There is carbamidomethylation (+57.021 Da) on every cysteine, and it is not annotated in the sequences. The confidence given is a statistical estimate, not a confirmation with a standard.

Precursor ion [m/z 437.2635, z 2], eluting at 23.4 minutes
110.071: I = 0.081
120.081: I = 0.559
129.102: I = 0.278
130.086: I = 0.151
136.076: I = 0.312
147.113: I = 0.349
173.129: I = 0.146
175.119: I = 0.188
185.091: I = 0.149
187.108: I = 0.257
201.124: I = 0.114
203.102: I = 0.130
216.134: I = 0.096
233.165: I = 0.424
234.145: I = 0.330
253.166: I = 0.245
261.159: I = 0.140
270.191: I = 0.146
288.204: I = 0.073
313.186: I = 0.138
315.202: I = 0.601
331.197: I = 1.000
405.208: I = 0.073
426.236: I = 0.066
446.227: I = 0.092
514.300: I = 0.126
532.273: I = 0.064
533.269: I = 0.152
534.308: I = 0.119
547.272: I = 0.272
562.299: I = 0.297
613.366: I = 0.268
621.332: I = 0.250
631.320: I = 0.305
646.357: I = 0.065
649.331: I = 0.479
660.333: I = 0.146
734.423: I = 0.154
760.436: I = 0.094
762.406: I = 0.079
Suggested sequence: LFVAQPAK [99%]
Calculated mass: 872.5120 Da
Mass error: +0.5 ppm
Protein's organism: Homo sapiens
Neutral mass: 872.512 Da
Stretches of unproven order: A4-Q5, P6-A7
Ion assignments:
110.071: I = 0.081 ?
120.081: I = 0.559 imm(F)
129.102: I = 0.278 y1-H2O
130.086: I = 0.151 y1-NH3
136.076: I = 0.312 ?
147.113: I = 0.349 y1
173.129: I = 0.146 ?
175.119: I = 0.188 ?
185.091: I = 0.149 ?
187.108: I = 0.257 ?
201.124: I = 0.114 y2-NH3
203.102: I = 0.130 ?
216.134: I = 0.096 ?
233.165: I = 0.424 a2
234.145: I = 0.330 ?
253.166: I = 0.245 ?
261.159: I = 0.140 b2
270.191: I = 0.146 ?
288.204: I = 0.073 ?
313.186: I = 0.138 ?
315.202: I = 0.601 y3
331.197: I = 1.000 ?
405.208: I = 0.073 ?
426.236: I = 0.066 y4-NH3
446.227: I = 0.092 ?
514.300: I = 0.126 y5
532.273: I = 0.064 ?
533.269: I = 0.152 ?
534.308: I = 0.119 ?
547.272: I = 0.272 ?
562.299: I = 0.297 ?
613.366: I = 0.268 y6
621.332: I = 0.250 ?
631.320: I = 0.305 ?
646.357: I = 0.065 ?
649.331: I = 0.479 ?
660.333: I = 0.146 ?
734.423: I = 0.154 ?
760.436: I = 0.094 y7
762.406: I = 0.079 ?
Likely interfering peptide: IRYESLTDPSK/3 at m/z 436.90, with y2 234.145, b2 270.191, y3 331.197, y4 446.227, y5 547.272, b4 562.299, b5 649.331

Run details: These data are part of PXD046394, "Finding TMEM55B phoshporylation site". Sample from Homo sapiens. Recorded for this sample: strain: U2OS; material: cells; genotype: TMEM55B wild type-GFP expression (adenovirus); extract: GFP pull-down, gel band, chymotrypsin digest. Spectra from Orbitrap Fusion Lumos, fragmentation method HCD.